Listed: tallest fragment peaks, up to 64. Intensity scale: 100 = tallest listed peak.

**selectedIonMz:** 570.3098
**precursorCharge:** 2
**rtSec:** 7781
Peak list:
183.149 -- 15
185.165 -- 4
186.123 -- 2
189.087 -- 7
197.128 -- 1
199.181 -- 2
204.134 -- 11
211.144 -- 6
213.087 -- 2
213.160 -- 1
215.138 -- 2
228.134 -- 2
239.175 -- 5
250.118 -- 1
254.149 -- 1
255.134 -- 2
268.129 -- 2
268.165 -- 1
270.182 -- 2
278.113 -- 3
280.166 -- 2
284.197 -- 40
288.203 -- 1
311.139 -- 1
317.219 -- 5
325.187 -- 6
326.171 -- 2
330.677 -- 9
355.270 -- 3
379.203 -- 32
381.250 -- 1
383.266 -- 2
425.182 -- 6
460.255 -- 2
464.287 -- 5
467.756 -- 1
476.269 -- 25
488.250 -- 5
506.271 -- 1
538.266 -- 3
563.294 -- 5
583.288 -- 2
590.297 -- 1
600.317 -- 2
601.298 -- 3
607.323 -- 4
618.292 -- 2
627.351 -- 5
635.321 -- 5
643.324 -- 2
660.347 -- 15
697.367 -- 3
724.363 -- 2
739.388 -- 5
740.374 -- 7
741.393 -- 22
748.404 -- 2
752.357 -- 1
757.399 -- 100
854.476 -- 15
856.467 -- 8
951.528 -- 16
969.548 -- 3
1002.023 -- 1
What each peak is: y2-H2O 186.12; b2 189.09; y2 204.13; b3-H2O 268.13; y3 317.22; internal-PLN 325.19; internal-NYF 425.18; y4 464.29; y8-NH3++ 467.76; y8++ 476.27; internal-PLNY 488.25; internal-LNYF 538.27; y5 627.35; internal-PLNYF 635.32; y6-NH3 724.36; y6 741.39; internal-PLNYFI 748.40; y7 854.48; y8 951.53
Leading candidate: TSPLNYFIGK, very high, 99%
Mods: none
Monoisotopic mass: 1138.6023 Da
Precursor mass error: +2.4 ppm
Backbone bonds with an ion: 7 of 9
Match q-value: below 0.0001
Neutral mass: 1138.605 Da
Residues the ladder does not order: T1-S2, G9-K10

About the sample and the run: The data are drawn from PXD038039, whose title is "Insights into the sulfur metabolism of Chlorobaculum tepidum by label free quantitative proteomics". This sample is of Chlorobaculum tepidum TLS origin. Experimental condition: material: whole cell lysate; time: 20 hours post incubation. Digested with trypsin. The data were collected using HCD fragmentation.